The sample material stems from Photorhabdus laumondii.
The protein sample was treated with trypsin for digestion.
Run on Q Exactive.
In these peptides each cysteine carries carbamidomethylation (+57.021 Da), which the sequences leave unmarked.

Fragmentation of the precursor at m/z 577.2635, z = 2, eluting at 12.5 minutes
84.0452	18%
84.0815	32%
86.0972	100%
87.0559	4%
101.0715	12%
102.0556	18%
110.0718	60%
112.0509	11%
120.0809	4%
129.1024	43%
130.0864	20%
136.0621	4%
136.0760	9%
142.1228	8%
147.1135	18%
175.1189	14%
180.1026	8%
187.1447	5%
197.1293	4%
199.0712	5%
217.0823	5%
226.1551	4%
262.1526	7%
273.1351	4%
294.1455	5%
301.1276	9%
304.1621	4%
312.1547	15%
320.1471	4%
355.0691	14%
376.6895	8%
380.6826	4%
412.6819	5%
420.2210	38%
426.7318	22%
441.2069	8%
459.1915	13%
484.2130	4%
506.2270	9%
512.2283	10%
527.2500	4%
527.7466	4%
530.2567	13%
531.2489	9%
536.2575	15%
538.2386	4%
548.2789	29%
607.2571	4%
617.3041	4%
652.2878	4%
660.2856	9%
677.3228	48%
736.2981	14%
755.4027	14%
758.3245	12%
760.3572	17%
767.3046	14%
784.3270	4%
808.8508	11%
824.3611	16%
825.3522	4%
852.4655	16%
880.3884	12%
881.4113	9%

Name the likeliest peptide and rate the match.
ESLM[+15.9949]EQGTSR
How sure: confident, 99%

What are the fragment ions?
86.10: imm(L/I), 677.32: y(6), 420.22: y(4), 548.28: y(5), 102.06: a(1), 84.05: imm(E-H2O), 760.36: y(7)-CH4SO, 824.36: y(7), 312.15: b(3)-H2O, 175.12: y(1), 459.19: b(4)-H2O, 101.07: imm(Q), 531.25: y(5)-NH3, 262.15: y(2), 412.68: y(7)²⁺, 199.07: b(2)-H2O, 217.08: b(2), 380.68: y(7)-CH4SO²⁺, 825.35: y(7) isotope

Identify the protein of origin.
Succinate dehydrogenase flavoprotein subunit (sdhA, A0A6L9JG92), residues 421 to 430.

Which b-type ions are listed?
b2.